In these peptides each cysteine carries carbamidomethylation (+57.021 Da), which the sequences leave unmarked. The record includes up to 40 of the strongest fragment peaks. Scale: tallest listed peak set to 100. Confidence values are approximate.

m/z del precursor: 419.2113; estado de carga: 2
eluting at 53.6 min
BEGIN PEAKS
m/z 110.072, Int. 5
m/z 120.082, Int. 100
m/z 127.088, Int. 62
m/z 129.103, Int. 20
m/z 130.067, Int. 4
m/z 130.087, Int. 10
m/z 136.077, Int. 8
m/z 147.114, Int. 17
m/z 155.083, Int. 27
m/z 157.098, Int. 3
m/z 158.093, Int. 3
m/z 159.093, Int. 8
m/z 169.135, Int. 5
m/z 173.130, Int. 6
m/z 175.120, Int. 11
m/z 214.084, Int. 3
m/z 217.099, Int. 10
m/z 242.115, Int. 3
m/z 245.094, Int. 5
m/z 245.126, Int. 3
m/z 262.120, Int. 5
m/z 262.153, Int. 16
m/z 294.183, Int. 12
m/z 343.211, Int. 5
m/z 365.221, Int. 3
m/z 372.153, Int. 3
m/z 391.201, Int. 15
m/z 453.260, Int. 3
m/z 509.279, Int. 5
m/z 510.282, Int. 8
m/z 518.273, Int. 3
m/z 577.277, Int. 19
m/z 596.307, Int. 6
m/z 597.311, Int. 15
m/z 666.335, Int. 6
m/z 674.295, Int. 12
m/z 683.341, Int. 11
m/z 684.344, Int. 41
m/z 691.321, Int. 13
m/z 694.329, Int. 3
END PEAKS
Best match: GPSSGSAFK [almost certain, 99%]
Elemental formula: C36H56N10O13
Calculated mass: 836.4028 Da
Precursor error: +6.2 ppm
Cleavages seen: 6 of 8
Precursor neutral mass: 836.408 Da
Order taken from the database: G1-P2, G5-S6
Fragment ions: 120.082 = imm(F) | 127.088 = a2 | 129.103 = y1-H2O | 130.087 = y1-NH3 | 147.114 = y1 | 155.083 = b2 | 242.115 = b3 | 294.183 = y2 | 365.221 = y3 | 509.279 = y5 | 596.307 = y6 | 683.341 = y7

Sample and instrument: This one is from Bombyx mori. Conditions of this sample: material: whole animal; time: egg, freshly laid (white); stage: egg. The sample was digested using trypsin. The peptide ions were fragmented by HCD; the mass spectrometer was Orbitrap Exploris 480.